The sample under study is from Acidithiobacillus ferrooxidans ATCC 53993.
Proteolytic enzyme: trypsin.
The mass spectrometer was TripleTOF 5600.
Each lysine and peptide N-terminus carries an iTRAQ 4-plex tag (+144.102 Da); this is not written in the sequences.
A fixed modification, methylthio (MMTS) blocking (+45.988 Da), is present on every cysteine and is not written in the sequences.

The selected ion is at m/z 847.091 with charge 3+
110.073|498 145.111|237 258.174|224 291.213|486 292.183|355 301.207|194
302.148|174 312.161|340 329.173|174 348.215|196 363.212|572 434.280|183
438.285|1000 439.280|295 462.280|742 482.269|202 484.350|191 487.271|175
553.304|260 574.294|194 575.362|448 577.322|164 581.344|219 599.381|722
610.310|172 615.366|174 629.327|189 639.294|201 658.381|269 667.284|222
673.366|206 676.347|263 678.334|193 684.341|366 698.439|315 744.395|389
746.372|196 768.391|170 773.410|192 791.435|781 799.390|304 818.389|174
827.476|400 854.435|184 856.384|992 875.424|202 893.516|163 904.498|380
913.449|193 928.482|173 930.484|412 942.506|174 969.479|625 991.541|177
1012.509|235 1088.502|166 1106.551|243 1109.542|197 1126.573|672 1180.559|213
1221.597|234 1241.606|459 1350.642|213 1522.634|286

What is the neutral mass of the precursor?
The neutral mass is 2538.251 Da, from (m/z − 1.00728) × 3.

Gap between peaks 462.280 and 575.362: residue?
The gap amounts to 113.082; the matching residue is leucine or isoleucine (L/I) at residue mass 113.084.

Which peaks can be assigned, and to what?
291.213 y1; 438.285 y2; 553.304 y3; 684.341 y4; 799.390 y5; 856.384 y6; 969.479 y7; 1106.551 y8; 1522.634 y12; 818.389 y13++; 292.183 b1; 363.212 b2; 462.280 b3; 575.362 b4; 791.435 b6; 928.482 b16++; 1088.502 y8-H2O; 667.284 y10-NH3++; 434.280 a3; 110.073 immonium H

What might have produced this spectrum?
FAVLTDILGDEDHLGDMDFK [99%]

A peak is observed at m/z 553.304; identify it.
m/z 553.304 is identified as y3, representing the last 3 residues (DFK), charge 1+.

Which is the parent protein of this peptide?
Polyribonucleotide nucleotidyltransferase (pnp, B5EMD4), residues 473 to 492.

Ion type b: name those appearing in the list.
b1, b2, b3, b4, b6 and b16.